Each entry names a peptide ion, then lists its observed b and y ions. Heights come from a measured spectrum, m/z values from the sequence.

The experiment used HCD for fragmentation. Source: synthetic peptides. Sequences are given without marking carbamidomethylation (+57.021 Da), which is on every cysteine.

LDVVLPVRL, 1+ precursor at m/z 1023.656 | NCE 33
229.118(3) b2
288.203(3) y2
328.187(27) b3
427.255(17) b4
484.324(13) y4
540.339(4) b5
597.408(4) y5
637.392(2) b6
696.477(3) y6
795.545(100) y7
892.561(7) b8
910.572(78) y8

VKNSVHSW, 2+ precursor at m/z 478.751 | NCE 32
205.097(25) y1
228.171(21) b2
292.129(45) y2
333.190(11) b6^2
342.214(8) b3
376.706(6) b7^2
429.188(56) y3
528.257(8) y4
615.289(19) y5
665.373(11) b6
729.331(100) y6
752.405(5) b7
857.426(23) y7

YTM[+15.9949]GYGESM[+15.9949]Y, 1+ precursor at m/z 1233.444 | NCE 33
265.118(54) b2
329.117(82) y2
412.154(29) b3
416.149(100) y3
469.175(89) b4
602.213(28) y5
632.238(23) b5
689.260(16) b6
765.276(26) y6
818.303(18) b7
822.297(25) y7
905.335(19) b8

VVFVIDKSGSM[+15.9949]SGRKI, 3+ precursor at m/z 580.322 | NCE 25
132.102(5) y1
199.144(65) b2
346.213(27) b3
445.281(8) b4
469.740(1) y9^2
473.319(1) y4
533.787(11) y10^2
558.365(1) b5
560.352(3) y5
591.301(21) y11^2
647.843(60) y12^2
697.377(33) y13^2
770.911(100) y14^2
804.432(4) b15^2
820.445(6) y15^2
851.440(2) y8
938.472(3) y9
1181.594(2) y11

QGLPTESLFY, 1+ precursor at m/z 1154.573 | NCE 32
186.087(29) b2
299.171(100) b3
329.150(37) y2
396.224(8) b4
497.272(6) b5
626.314(23) b6
713.346(30) b7
826.430(21) b8
856.409(98) y7
969.493(11) y8
973.499(18) b9

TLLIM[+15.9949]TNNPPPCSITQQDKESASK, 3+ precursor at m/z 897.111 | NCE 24
215.139(14) b2
261.132(2) y5^2
328.223(24) b3
392.214(2) y4
441.307(6) b4
561.275(2) y10^2
588.343(4) b5
649.352(2) y6
789.875(4) y14^2
838.401(22) y15^2
886.928(100) y16^2
892.437(6) y8
917.476(8) b8
943.949(14) y17^2
1000.971(14) y18^2
1051.495(22) y19^2
1121.543(4) y10
1125.012(24) y20^2
1181.554(8) y21^2
1238.096(4) y22^2

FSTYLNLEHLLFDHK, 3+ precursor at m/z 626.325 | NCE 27
147.113(2) y1
235.108(31) b2
284.172(30) y2
336.155(1) b3
399.199(3) y3
455.251(4) y7^2
499.219(1) b4
546.267(5) y4
576.314(5) y9^2
633.336(22) y10^2
659.351(6) y5
689.878(55) y11^2
771.409(54) y12^2
821.933(100) y13^2
839.430(10) b7
865.449(56) y14^2
909.494(7) y7
1038.537(6) y8
1151.621(2) y9
1265.664(1) y10
1378.748(1) y11

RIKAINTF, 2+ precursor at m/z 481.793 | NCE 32
166.086(73) y1
267.134(70) y2
270.192(10) b2
291.708(7) b5^2
348.729(16) b6^2
381.177(5) y3
398.287(16) b3
399.253(35) b7^2
469.325(33) b4
582.409(79) b5
696.452(100) b6
797.499(8) b7

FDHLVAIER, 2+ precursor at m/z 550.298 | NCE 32
175.119(18) y1
263.103(2) b2
304.162(4) y2
400.162(54) b3
417.246(7) y3
419.251(65) y7^2
476.764(16) y8^2
488.283(41) y4
513.246(15) b4
587.351(100) y5
612.314(6) b5
683.351(4) b6
700.435(70) y6
837.494(11) y7
952.521(3) y8

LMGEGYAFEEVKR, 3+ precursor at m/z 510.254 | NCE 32
175.119(24) y1
245.132(17) b2
302.153(5) b3
303.214(13) y2
330.687(2) y5^2
402.282(15) y3
404.222(14) y6^2
439.740(21) y7^2
521.272(15) y8^2
531.325(25) y4
549.783(42) y9^2
614.304(14) y10^2
642.815(85) y11^2
660.367(54) y5
708.335(25) y12^2
807.436(85) y6
878.473(100) y7
1041.536(14) y8
1098.558(37) y9
1284.622(2) y11

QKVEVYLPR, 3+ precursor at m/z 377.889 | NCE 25
136.589(4) y2^2
175.119(17) y1
193.132(3) y3^2
272.172(100) y2
274.663(6) y4^2
292.674(2) b5^2
356.229(2) b3
374.205(1) b6^2
385.256(54) y3
485.272(7) b4
502.300(2) y8^2
548.319(60) y4
584.340(5) b5
647.388(7) y5
747.404(4) b6
776.430(5) y6
875.499(2) y7

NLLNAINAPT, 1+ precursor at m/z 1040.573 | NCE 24
217.118(6) y2
228.134(3) b2
288.155(1) y3
341.218(3) b3
402.198(2) y4
455.261(4) b4
515.282(4) y5
526.298(30) b5
586.320(2) y6
639.382(24) b6
700.362(3) y7
753.425(11) b7
813.446(2) y8
824.462(100) b8
921.515(2) b9

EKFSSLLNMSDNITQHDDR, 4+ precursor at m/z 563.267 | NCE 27
175.119(12) y1
258.145(5) b2
290.146(25) y2
386.173(7) y6^2
405.173(7) y3
442.715(8) y7^2
444.526(3) y11^3
492.245(3) b4
499.736(17) y8^2
542.232(19) y4
557.250(29) y9^2
579.277(6) b5
600.766(100) y10^2
666.286(60) y11^2
670.290(13) y5
692.361(43) b6
723.307(83) y12^2
771.338(58) y6
779.849(8) y13^2
805.445(9) b7
884.422(9) y7
919.488(17) b8
998.465(6) y8
1113.492(4) y9
1200.524(8) y10